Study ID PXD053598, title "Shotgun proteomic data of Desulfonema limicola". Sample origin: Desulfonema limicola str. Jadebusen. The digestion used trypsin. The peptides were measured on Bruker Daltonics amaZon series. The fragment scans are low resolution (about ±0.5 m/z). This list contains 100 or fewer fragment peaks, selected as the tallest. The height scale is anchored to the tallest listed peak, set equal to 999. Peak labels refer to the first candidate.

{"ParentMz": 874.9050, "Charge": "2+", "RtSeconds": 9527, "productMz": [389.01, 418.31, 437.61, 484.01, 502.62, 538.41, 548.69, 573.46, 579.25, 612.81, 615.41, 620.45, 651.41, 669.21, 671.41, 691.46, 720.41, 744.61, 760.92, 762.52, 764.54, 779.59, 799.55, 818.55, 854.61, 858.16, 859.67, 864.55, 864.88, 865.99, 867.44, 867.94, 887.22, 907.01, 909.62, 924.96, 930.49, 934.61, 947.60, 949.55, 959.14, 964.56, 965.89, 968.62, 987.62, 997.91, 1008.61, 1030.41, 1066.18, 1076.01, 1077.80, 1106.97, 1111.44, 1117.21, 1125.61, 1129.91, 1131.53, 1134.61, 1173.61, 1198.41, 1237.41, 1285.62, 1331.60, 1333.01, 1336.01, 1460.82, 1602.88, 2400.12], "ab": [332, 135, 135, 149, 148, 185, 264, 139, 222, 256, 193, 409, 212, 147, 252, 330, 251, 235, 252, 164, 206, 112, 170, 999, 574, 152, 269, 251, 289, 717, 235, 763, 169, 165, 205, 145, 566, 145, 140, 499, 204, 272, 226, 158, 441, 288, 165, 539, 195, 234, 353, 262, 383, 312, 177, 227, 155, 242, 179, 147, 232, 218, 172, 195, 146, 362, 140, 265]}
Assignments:
- y4, 418.31
- y6, 620.45
- y7, 691.46
- y8, 762.52
- y16++, 760.92
- b8, 859.67
- b9, 930.49
- b10, 987.62
- b14, 1331.60
- b15, 1460.82
- b17, 1602.88
- y8-H2O, 744.61
- a6, 615.41
- precursor-H2O++, 865.99
Top candidate: DIVDSISEAGAAAMEAAK
Confidence: 0.99
Not ruled out: none found
Modified residues: none | Molecular formula: C72H121N19O29S | Theoretical neutral mass: 1747.8298 Da | Explained intensity: 24% | Bonds covered: 9 of 17 | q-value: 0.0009 | Protein: Pyridine nucleotide-disulfide oxidoreductase (dnl_49520, A0A975GIG6) | Organism: Desulfonema limicola